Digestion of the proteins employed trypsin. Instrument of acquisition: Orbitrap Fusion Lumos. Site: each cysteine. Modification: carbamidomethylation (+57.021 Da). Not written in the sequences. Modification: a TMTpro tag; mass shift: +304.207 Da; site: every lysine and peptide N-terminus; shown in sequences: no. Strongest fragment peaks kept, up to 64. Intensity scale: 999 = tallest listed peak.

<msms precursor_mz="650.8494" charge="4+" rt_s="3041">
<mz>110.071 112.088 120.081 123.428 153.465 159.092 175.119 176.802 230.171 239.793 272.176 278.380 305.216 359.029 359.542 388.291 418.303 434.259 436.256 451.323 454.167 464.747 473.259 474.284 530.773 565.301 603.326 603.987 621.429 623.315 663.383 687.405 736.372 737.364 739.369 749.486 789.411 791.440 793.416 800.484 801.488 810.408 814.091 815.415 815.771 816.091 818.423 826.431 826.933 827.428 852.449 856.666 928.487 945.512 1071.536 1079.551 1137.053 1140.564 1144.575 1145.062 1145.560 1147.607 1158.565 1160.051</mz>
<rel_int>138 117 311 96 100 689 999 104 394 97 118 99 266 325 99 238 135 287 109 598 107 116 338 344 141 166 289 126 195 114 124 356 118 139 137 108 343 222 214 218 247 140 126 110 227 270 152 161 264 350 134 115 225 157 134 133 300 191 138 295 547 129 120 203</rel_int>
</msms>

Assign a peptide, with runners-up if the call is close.
EMIDKWEDRWEWLR
Probability: 99%
Runners-up: n/a

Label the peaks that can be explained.
112.088 imm(R-NH3); 159.092 imm(W); 175.119 y_1; 305.216 intact tag; 434.259 b_1; 464.747 y_6-NH3++; 473.259 y_6++; 474.284 y_3; 530.773 y_7++; 565.301 b_2; 603.326 y_4; 789.411 y_5; 793.416 b_4; 928.487 y_6-NH3; 945.512 y_6

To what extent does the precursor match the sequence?
The error is +7.0 ppm relative to the theoretical m/z of 650.8448.